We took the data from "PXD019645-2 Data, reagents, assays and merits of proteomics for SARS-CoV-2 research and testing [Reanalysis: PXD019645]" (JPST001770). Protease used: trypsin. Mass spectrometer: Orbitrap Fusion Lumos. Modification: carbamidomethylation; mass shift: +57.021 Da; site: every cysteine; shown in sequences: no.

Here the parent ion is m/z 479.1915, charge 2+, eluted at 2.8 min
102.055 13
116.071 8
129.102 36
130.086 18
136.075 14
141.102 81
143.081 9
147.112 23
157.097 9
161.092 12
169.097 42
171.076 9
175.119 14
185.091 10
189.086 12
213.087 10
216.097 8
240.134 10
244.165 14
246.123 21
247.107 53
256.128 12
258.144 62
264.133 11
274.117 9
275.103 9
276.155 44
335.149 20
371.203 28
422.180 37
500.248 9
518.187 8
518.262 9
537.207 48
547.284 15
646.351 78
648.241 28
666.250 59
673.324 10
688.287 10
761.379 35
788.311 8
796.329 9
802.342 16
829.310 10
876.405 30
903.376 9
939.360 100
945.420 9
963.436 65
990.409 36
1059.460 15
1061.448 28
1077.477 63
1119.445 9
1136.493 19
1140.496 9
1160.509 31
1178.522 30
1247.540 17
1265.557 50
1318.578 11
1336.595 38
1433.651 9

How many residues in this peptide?
The peptide is 7 residues long.

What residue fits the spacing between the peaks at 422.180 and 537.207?
gap=115.027; residue=aspartate (D); residue mass=115.027

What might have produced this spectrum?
{"QYEDSCR": 0.99}

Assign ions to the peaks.
- y5+, 666.25
- y4+, 537.21
- y3+, 422.18
- y5-H2O+, 648.24
- y2+, 335.15
- Imm-Y, 136.08
- y1+, 175.12
- Imm-E, 102.06
- a2+, 264.13
- y6+, 829.31
- b2-NH3+, 275.10
- b2-H2O+, 274.12
- b4-H2O+, 518.19

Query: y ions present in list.
y1, y2, y3, y4, y5 and y6.